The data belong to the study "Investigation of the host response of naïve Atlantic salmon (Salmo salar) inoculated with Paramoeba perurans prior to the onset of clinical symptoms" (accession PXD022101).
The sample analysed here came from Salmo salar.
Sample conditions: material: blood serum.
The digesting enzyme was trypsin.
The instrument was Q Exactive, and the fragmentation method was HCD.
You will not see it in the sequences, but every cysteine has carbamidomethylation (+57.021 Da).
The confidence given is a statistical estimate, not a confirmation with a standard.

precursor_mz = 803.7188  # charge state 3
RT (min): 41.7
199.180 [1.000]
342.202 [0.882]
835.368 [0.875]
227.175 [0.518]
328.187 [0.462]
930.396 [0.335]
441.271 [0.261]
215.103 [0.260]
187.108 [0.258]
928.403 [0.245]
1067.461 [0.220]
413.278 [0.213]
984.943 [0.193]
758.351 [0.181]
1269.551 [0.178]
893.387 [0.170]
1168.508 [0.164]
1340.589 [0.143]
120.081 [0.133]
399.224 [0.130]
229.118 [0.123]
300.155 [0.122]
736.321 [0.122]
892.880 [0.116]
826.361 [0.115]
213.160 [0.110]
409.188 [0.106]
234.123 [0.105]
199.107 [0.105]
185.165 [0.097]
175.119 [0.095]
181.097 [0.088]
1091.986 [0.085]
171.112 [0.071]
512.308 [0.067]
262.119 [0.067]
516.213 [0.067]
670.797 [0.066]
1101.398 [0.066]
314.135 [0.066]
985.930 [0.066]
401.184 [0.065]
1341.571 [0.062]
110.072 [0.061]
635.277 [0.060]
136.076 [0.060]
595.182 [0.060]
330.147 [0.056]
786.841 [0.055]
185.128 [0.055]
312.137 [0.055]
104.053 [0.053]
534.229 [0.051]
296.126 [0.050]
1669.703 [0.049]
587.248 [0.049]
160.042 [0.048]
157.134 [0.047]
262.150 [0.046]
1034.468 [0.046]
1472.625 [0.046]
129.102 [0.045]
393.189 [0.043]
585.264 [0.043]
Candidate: ILDVLADPTMATTHGDYTTMSR
Certainty: 99%
Mods: none
Chemical formula: C102H165N27O36S2
Theoretical neutral mass: 2408.1352 Da
Precursor mass error: -0.3 ppm
Share of listed intensity explained: 89%
Protein match: Apolipoprotein B-100 (LOC106571178, A0A1S3M854)
Taxon: Salmo salar
Peak identities: {"imm M": 104.053, "imm H": 110.072, "imm Y": 136.076, "internal-LA-CO": 157.134, "internal-PT-CO": 171.112, "y(1)": 175.119, "internal-PT-H2O": 181.097, "internal-LA": 185.128, "internal-VL-CO": 185.165, "internal-DV-CO": 187.108, "internal-PT": 199.107, "a(2)": 199.180, "internal-VL": 213.160, "internal-DV": 215.103, "b(2)": 227.175, "internal-LD": 229.118, "y(2)": 262.150, "internal-DPT-H2O": 296.126, "internal-LAD": 300.155, "internal-PTM-H2O": 312.137, "internal-DPT": 314.135, "internal-LDV": 328.187, "internal-PTM": 330.147, "b(3)": 342.202, "y(3)": 393.189, "internal-DVLA": 399.224, "internal-PTMA": 401.184, "a(4)": 413.278, "b(4)": 441.271, "y(9)^2": 534.229, "y(11)^2": 635.277, "y(12)^2": 670.797, "y(13)^2": 736.321, "y(6)": 758.351, "y(14)^2": 786.841, "y(15)-H2O^2": 826.361, "y(15)^2": 835.368, "y(16)^2": 892.880, "y(16)^2+i": 893.387, "y(17)^2": 928.403, "y(8)": 930.396, "y(18)^2": 984.943, "y(19)^2": 1034.468, "y(9)": 1067.461, "y(20)^2": 1091.986, "y(10)": 1168.508, "y(11)": 1269.551, "y(12)": 1340.589}